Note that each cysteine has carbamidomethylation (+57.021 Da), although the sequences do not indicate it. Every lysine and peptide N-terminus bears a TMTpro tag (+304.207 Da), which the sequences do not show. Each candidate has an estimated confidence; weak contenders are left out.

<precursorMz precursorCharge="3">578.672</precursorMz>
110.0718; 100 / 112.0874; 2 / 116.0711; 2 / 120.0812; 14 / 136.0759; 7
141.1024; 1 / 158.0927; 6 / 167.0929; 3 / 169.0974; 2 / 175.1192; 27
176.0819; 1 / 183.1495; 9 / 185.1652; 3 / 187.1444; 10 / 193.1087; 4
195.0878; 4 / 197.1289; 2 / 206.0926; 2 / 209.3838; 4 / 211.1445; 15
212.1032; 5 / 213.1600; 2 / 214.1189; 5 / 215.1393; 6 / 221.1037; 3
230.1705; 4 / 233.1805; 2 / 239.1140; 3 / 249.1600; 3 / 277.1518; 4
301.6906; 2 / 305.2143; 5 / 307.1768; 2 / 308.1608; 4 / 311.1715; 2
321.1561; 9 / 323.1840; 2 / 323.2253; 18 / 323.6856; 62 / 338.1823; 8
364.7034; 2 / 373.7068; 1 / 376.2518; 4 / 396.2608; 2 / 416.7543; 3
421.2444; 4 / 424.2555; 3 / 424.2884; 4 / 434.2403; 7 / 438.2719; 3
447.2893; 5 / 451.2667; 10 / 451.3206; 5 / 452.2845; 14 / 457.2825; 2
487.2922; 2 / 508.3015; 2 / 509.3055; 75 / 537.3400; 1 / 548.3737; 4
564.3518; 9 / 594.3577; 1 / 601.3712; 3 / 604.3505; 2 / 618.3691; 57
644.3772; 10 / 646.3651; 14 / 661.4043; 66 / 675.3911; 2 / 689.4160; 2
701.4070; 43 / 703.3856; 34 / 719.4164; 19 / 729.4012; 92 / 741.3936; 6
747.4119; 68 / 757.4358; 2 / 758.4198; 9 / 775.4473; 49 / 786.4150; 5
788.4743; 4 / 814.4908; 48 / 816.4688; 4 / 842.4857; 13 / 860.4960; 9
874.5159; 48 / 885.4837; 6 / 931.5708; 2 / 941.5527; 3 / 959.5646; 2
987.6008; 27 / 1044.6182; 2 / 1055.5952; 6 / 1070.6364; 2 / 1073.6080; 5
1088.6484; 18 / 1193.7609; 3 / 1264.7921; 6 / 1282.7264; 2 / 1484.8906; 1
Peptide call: FGHTLVNPLLYR (confidence 99%)
Modifications: only the fixed ones
Cleavages seen: 11 of 11
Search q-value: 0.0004
Source protein: Peroxidasin homolog (PXDN, Q92626)
Protein's organism: Homo sapiens
Order not fixed by the main ion series: none
Fragment matches: 110.07 (imm H) | 112.09 (imm R-NH3) | 120.08 (imm F) | 136.08 (imm Y) | 158.09 (y1-NH3) | 167.09 (int GH-CO) | 175.12 (y1) | 183.15 (int PL-CO) | 185.17 (int LV-CO) | 187.14 (int TL-CO) | 195.09 (int GH) | 197.13 (int TL-H2O) | 211.14 (int PL) | 212.10 (int NP) | 213.16 (int LV) | 214.12 (int VN) | 215.14 (int TL) | 221.10 (int HT-H2O) | 239.11 (int HT) | 305.21 (intact tag) | 311.17 (int VNP) | 321.16 (y2-NH3) | 323.69 (b3^2) | 338.18 (y2) | 424.26 (int LVNP) | 424.29 (a1) | 434.24 (y3-NH3) | 438.27 (int NPLL) | 451.27 (y3) | 452.28 (b1) | 487.29 (int PLLY) | 509.31 (b2) | 564.35 (y4) | 604.35 (y10-H2O^2) | 618.37 (a3) | 644.38 (y5-NH3) | 646.37 (b3) | 661.40 (y5) | 719.42 (a4) | 729.40 (b4-H2O) | 747.41 (b4) | 758.42 (y6-NH3) | 775.45 (y6) | 842.49 (b5-H2O) | 860.50 (b5) | 874.52 (y7) | 931.57 (a6) | 941.55 (b6-H2O) | 959.56 (b6) | 987.60 (y8) | 1055.60 (b7-H2O) | 1070.64 (y9-H2O) | 1073.61 (b7) | 1088.65 (y9) | 1282.73 (y11)

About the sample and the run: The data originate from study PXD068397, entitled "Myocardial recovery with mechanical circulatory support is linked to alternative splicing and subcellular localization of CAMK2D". The sample is from Homo sapiens. The proteins were cleaved with trypsin. Acquired on Q Exactive HF-X. Fragment peaks have been charge-reduced to 1+ wherever their charge could be determined.